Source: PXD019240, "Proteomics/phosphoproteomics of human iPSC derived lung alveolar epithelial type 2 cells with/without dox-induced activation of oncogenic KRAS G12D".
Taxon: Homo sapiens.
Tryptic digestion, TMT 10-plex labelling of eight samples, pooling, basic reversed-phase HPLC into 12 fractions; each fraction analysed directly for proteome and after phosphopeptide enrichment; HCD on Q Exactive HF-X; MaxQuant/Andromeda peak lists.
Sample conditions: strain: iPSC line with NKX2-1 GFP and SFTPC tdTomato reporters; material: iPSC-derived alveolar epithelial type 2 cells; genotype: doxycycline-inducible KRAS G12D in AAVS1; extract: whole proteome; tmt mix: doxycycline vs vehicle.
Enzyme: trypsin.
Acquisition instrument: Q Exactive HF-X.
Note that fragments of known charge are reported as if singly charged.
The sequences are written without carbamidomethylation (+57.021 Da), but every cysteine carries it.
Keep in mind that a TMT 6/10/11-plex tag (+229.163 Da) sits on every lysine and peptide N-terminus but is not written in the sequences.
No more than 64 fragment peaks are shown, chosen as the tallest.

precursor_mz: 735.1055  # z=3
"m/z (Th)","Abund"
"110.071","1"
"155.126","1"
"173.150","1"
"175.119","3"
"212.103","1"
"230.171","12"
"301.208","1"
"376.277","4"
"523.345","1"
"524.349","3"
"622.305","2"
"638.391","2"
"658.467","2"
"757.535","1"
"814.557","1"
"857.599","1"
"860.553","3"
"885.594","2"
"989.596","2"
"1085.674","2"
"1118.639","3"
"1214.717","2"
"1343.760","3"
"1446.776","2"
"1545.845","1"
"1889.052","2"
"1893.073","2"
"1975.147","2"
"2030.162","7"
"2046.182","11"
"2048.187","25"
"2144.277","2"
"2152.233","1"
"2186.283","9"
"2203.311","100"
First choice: AKVGAAEEELQKSR
Confidence: 90%
Calculated mass: 2202.2941 Da
Intensity explained: 65%
Backbone bonds with an ion: 9 of 13
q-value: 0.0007
Source protein: Ribosome-binding protein 1 (RRBP1, Q9P2E9)
Protein positions: 1158-1171
Measured neutral mass: 2202.295 Da
Ions assigned: 175.119 y1 | 230.171 whole tag | 301.208 b1 | 658.467 b2 | 757.535 b3 | 814.557 b4 | 857.599 a5 | 860.553 y5 | 885.594 b5 | 989.596 y6 | 1085.674 b7 | 1118.639 y7 | 1214.717 b8 | 1343.760 b9 | 1446.776 y11 | 1545.845 y12 | 2203.311 parent